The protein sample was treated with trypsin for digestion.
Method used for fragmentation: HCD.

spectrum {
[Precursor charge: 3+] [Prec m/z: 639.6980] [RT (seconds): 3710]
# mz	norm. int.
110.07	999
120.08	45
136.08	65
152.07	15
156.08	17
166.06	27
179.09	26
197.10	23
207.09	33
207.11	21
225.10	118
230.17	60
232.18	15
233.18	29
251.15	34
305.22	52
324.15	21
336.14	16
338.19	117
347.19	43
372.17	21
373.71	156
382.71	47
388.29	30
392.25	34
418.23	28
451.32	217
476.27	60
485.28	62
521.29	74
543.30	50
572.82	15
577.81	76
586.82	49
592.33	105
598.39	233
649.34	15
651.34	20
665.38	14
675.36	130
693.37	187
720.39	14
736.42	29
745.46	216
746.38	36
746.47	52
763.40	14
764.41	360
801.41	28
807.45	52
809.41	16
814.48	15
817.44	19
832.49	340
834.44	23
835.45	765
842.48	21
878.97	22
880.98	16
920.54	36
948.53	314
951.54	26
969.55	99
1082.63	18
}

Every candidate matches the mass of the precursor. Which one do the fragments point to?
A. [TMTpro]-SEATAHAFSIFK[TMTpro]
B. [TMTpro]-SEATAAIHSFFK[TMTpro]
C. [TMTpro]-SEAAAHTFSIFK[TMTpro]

[TMTpro]-SEATAAIHSFFK[TMTpro], choice B.

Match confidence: confident
What each peak is: imm H (110.07) | b6 (835.45) | b5 (764.41) | y4 (832.49) | b7 (948.53) | y2 (598.39) | y1 (451.32) | y3 (745.46) | b4 (693.37) | b4-H2O (675.36) | int(HS) (225.10) | b3 (592.33) | y5 (969.55) | b9-H2O 2+ (577.81) | b2 (521.29) | y5 2+ (485.28) | y5-H2O 2+ (476.27) | cleaved tag (305.22) | a6 (807.45) | b8 2+ (543.30) | b9 2+ (586.82) | imm F (120.08) | a7 (920.54) | int(IH) (251.15) | b1 (392.25) | int(HS-H2O) (207.09) | a5 (736.42) | y5-H2O (951.54) | int(HS-CO) (197.10) | int(HSF) (372.17) | b10-H2O 2+ (651.34) | b6-H2O (817.44) | y6 (1082.63) | y4-H2O (814.48) | a4 (665.38)